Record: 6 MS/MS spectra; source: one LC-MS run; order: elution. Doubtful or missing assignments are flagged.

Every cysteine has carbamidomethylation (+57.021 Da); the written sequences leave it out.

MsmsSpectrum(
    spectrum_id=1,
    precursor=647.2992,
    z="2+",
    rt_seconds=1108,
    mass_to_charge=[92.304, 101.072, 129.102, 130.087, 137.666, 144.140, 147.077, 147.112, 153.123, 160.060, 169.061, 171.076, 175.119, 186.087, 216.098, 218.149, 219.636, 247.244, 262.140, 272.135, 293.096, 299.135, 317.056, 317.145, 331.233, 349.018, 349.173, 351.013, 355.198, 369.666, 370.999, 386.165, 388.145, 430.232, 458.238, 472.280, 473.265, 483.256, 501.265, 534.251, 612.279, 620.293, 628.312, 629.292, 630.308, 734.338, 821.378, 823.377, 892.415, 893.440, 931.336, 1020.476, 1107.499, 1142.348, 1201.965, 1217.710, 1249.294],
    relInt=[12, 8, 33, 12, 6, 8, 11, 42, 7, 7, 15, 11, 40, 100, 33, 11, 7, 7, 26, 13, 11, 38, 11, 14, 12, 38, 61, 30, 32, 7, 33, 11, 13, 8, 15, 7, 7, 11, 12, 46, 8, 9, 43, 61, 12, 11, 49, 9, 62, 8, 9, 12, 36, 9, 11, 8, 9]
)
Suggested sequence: GQSQASNGTGTER selected as M+1 99%
Bond coverage: 7 of 12
Source protein: GRAM domain-containing protein 4 (Gramd4, Q8CB44)
Residues: 200-212
Measured neutral mass: 1292.584 Da (M+1 peak)
Fragment matches:
mz,ion
186.087,b2
892.415,y9
821.378,y8
175.119,y1
1107.499,y11
216.098,internal-GTG
169.061,b2-NH3
317.145,internal-GTGT
1020.476,y10
734.338,y7
620.293,y6
101.072,immonium Q

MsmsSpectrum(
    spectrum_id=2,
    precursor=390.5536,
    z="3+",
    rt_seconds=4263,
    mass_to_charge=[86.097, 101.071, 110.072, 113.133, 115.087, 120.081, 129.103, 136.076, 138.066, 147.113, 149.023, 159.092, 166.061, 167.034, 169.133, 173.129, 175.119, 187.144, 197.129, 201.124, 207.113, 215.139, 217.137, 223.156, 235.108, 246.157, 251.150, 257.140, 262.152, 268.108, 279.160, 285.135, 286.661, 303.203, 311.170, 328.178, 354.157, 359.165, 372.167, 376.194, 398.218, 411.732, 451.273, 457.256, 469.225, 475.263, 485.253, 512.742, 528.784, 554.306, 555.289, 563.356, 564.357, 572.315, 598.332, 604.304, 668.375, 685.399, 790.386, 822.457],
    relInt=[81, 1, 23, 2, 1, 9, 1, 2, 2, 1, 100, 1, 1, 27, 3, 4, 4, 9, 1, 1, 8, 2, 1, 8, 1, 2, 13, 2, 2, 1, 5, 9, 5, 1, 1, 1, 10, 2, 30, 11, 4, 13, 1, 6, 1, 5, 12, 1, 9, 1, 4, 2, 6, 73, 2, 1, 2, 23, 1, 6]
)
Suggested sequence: FIHSLPSAAAR 60%
Measured neutral mass: 1168.639 Da
Fragment matches:
mz,ion
86.097,immonium L/I
572.315,y6
110.072,immonium H
685.399,y7
251.150,internal-IH
485.253,b4
120.081,immonium F
223.156,internal-IH-CO
457.256,y5-H2O
475.263,y5
286.661,y6++
398.218,b3
555.289,y6-NH3
173.129,internal-SL-CO
175.119,y1
246.157,y2
598.332,b5
668.375,y7-NH3
201.124,internal-SL
554.306,y6-H2O

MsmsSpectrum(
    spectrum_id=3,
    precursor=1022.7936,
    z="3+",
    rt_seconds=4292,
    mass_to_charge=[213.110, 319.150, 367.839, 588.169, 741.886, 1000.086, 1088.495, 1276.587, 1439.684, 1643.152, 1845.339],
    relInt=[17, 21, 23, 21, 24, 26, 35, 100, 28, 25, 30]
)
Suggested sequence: YGEINFEDLNSEQSYNKSFCYSRSK selected as M+1 55%; LEGHLESQTNDSTNTYTSPTEAVEEEGK 15%
Measured neutral mass: 3065.359 Da (M+1 peak)
Fragment matches for the leading candidate:
mz,ion
1276.587,y10
1439.684,y11

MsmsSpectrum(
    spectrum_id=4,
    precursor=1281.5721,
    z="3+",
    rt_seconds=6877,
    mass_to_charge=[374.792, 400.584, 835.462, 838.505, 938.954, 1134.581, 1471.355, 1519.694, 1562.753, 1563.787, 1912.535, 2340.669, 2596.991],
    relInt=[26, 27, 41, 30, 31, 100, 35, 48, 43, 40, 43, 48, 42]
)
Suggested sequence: SQDCEALGESEWDLDKTPGCPTTEPSDTAFLLDR selected as M+2 60%
Measured neutral mass: 3841.694 Da (M+2 peak)
Fragment matches:
mz,ion
1134.581,y10
1562.753,y14
835.462,y7
938.954,y17++

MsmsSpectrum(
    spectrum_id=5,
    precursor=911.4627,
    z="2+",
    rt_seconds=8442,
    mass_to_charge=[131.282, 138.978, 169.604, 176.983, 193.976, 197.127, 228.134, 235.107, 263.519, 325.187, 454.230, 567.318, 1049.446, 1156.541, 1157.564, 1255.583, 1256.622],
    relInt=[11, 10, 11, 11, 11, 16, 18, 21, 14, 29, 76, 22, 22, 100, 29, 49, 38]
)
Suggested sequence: PVQELVGMIFDVESMK 90%
Bond coverage: 5 of 15
Source protein: Poly [ADP-ribose] polymerase (Parp1, Q921K2)
Residues: 668-683
Measured neutral mass: 1820.911 Da
Fragment matches:
mz,ion
1156.541,y10
454.230,b4
1255.583,y11
325.187,b3
567.318,b5
228.134,internal-VQ
197.127,b2

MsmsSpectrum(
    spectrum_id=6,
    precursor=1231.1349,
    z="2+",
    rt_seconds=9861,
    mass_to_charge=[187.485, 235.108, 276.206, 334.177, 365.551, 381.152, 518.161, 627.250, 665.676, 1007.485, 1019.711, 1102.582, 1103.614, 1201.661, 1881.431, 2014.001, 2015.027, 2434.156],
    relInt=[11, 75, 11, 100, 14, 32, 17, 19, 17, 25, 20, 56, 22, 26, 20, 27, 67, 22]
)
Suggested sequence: SFVIPEAEAEWVGLTLEEALEK selected as M+1 60%
Measured neutral mass: 2460.255 Da (M+1 peak)
Fragment matches:
mz,ion
334.177,b3
235.108,b2
1102.582,y10
2014.001,y18
1201.661,y11
1007.485,y18++

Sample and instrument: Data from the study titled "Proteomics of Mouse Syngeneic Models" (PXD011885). This sample is of Mus musculus origin. Recorded for this sample: strain: EMT6; tumor type: breast cancer; extract: membrane-enriched fraction. Cleaved with trypsin. Spectra were recorded on Q Exactive using HCD fragmentation.